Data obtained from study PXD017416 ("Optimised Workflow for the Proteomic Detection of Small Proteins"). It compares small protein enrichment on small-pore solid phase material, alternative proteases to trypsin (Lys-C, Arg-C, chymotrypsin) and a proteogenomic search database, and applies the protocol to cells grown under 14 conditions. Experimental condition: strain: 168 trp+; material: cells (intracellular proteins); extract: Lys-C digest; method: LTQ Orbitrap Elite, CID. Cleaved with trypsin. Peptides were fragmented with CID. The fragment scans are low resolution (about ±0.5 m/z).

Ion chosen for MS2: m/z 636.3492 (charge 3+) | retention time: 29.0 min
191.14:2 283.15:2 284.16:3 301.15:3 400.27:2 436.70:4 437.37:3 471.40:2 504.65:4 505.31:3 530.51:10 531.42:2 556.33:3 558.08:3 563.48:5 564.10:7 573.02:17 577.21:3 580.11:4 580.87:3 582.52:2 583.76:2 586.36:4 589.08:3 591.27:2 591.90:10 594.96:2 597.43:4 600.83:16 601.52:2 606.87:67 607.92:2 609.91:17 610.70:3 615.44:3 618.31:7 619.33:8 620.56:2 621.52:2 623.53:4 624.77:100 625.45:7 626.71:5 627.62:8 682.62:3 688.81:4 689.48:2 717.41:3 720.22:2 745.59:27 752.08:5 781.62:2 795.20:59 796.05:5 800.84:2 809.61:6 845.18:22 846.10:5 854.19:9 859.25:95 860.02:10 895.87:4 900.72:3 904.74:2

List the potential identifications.
1. VTADSGIHARPATVLVQTA: 99%

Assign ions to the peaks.
191.14 y2, 301.15 y3-H2O, 400.27 y4-H2O, 530.51 b16^3, 573.02 b17^3, 600.83 b18-H2O^3, 606.87 b18^3, 717.41 y14^2, 745.59 b15^2, 795.20 b16^2, 845.18 y17-H2O^2, 854.19 y17^2, 859.25 b17^2

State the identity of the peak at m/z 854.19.
That peak, m/z 854.19, is y17^2: the last 17 residues (ADSGIHARPATVLVQTA), charge 2+.

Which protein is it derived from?
Phosphocarrier protein HPr (ptsH, P08877), residues 8 to 26.

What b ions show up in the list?
b15, b16, b17 and b18.